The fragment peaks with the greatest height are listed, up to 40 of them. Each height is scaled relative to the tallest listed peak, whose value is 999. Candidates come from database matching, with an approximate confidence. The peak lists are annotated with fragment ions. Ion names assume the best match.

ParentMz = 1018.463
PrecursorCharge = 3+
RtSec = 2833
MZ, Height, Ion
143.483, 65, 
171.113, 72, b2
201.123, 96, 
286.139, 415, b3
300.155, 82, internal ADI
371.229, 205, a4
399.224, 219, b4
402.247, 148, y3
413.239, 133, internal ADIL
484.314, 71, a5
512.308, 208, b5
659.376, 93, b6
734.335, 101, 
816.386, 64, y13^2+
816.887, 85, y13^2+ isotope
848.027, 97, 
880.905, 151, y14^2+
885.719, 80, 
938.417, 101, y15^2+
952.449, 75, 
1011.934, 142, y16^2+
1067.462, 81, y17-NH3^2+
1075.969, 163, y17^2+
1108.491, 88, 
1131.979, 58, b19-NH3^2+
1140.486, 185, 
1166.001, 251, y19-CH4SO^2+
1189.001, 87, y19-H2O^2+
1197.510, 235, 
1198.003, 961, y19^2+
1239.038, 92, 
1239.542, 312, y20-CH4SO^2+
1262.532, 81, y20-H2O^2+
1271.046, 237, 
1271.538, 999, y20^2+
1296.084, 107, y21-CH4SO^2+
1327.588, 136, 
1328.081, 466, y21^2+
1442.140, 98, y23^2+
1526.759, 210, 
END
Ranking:
#1 VADILFN(deam)EQM(ox)DETEVEERNEQDVQR (0.85)
#2 VADILFNEQM(ox)DETEVEERNEQDVQR picked at isotope +1 (0.10)
Chemical formula: C125H197N35O52S | Calculated mass: 3052.3568 Da | Share of listed intensity explained: 78% | Backbone bonds with an ion: 11 of 24 | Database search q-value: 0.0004 | Source protein: Condensin complex subunit dpy-26 (dpy-26, G5EGE9) | Residues: 685-709 | Protein's organism: Caenorhabditis elegans | Order not shown by the fragments: V1-A2, N7-E8, T13-D22, V23-R25

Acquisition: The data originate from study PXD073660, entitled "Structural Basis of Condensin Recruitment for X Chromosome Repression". The sample was obtained from Caenorhabditis elegans. Sample details: treatment: BS3 cross-linking; dose: 0.5 mM BS3; extract: in-gel trypsin digest of cross-linked bands. Digestion: trypsin. Note that the instrument was Orbitrap Ascend.